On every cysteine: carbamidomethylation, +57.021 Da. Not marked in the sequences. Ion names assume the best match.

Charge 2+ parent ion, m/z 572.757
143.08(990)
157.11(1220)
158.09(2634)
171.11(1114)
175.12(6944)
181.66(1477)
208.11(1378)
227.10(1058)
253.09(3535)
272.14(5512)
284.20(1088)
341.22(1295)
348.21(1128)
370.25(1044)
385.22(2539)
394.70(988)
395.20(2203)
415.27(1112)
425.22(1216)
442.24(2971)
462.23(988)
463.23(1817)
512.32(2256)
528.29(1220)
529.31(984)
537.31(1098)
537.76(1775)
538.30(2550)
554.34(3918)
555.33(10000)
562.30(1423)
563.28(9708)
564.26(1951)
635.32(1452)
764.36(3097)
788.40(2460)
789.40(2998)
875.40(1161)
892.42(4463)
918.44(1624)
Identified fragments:
* 175.12 = y1
* 892.42 = y7
* 253.09 = b2
* 764.36 = y6
* 158.09 = y1-NH3
* 635.32 = y5
* 157.11 = y1-H2O
* 875.40 = y7-NH3
What it could be:
1. DHQESLMER: 0.99
Formula: C45H73N15O18S; Intensity explained: 25%; Bonds covered: 4 of 8; Species: Mycobacterium tuberculosis; Order not shown by the fragments: D1-H2, S5-E8

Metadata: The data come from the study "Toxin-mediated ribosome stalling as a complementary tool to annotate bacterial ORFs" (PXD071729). Sampled organism(s): Mycobacterium tuberculosis H37Rv. The digest was prepared with trypsin. MS instrument: Orbitrap Eclipse.